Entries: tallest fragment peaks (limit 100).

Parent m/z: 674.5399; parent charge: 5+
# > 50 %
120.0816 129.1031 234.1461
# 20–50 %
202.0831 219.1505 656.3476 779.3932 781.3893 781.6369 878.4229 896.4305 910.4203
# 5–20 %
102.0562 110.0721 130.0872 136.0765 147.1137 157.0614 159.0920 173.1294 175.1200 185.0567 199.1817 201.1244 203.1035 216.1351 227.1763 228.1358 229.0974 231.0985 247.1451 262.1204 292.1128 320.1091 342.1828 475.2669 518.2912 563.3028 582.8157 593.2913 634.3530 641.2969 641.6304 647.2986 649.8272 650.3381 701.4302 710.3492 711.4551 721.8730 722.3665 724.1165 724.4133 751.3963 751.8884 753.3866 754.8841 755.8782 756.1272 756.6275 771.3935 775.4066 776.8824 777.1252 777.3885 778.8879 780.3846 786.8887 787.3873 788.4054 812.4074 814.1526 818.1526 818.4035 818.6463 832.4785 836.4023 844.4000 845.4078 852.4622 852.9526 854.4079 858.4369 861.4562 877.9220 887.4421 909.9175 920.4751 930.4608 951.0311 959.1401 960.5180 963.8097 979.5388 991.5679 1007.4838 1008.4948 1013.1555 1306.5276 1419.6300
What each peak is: 147.1137: y1 +K, 234.1461: y2 +S, 563.3028: y5 +TID, 634.3530: y6 +A, 771.3935: y7 +H, 858.4369: y8 +S, 788.4054: y14^2+, 852.4622: y15^2+ +K, 247.1451: b2 +VF, 1007.4838: b27^3+, 129.1031: y1-18, 130.0872: y1-17, 216.1351: y2-18, 753.3866: y7-18, 779.3932: y14-18^2+, 219.1505: a2, 102.0562: immonium E, 110.0721: immonium H, 120.0816: immonium F
ID: VFTESEDRTASAEEIKAFEKELSHATIDSK
Chance of being right: 0.90
Molecular formula: C145H230N38O54
Error: +6.3 ppm
From protein: Phospholipase A-2-activating protein (PLAA, Q9Y263)
Location: 296-325
Taxon: Homo sapiens
Precursor neutral mass: 3367.663 Da

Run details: The sample analysed here came from Homo sapiens. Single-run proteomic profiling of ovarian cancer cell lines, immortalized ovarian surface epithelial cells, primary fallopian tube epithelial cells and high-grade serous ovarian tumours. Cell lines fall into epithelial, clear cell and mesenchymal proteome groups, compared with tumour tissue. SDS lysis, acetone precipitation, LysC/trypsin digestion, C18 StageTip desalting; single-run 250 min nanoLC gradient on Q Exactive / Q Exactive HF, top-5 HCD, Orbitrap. The sample: material: cell line; strain: OVCA433. Proteins were subjected to digestion with trypsin. Fragmentation was done with HCD.